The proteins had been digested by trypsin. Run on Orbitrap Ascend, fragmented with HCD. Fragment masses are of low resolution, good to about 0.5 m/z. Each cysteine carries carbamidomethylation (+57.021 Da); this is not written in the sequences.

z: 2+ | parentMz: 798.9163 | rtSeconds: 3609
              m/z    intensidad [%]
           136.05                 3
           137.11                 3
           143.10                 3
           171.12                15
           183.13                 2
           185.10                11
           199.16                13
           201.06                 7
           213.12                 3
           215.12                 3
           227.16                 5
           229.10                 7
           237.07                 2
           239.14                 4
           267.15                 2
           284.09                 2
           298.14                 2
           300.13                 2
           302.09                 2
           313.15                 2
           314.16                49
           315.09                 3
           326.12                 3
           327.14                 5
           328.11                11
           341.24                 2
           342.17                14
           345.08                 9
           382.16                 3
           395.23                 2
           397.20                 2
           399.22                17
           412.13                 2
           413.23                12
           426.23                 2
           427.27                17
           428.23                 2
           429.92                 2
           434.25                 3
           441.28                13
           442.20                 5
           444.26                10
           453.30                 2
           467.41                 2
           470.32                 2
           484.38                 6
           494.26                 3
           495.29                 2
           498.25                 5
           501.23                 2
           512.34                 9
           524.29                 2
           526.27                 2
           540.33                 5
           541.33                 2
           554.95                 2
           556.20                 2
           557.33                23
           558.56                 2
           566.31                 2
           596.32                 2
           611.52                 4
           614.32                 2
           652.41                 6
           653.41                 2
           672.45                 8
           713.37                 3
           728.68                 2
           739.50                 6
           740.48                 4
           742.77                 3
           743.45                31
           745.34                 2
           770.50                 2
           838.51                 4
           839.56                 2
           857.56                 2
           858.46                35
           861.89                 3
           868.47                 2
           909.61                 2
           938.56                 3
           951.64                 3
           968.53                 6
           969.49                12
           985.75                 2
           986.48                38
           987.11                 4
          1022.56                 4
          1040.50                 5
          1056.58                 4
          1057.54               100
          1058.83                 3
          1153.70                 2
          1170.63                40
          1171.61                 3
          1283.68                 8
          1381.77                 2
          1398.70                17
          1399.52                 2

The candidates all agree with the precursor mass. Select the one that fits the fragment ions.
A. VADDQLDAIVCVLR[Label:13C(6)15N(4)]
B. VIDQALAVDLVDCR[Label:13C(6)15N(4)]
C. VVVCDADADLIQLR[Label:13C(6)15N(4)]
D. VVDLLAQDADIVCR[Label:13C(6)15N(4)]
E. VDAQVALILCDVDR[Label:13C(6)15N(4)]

Answer: D
A count of matched b and y ions gives 7 for A, 5 for B, 10 for C, 21 for D and 4 for E.

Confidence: high
Peak assignments: 171.12 is a2+; 185.10 is y1+; 199.16 is b2+; 314.16 is b3+; 327.14 is y2-H2O+; 328.11 is y2-NH3+; 345.08 is y2+; 399.22 is a4+; 426.23 is y3-H2O+; 427.27 is b4+; 428.23 is b4+ M+1; 444.26 is y3+; 512.34 is a5+; 557.33 is y4+; 611.52 is b6+; 672.45 is y5+; 739.50 is b7+; 743.45 is y6+; 858.46 is y7+; 968.53 is y8-H2O+; 969.49 is y8-NH3+; 986.48 is y8+; 1022.56 is b10-H2O+; 1057.54 is y9+; 1153.70 is b11+; 1170.63 is y10+; 1171.61 is y10+ M+1; 1283.68 is y11+; 1398.70 is y12+; 1399.52 is y12+ M+1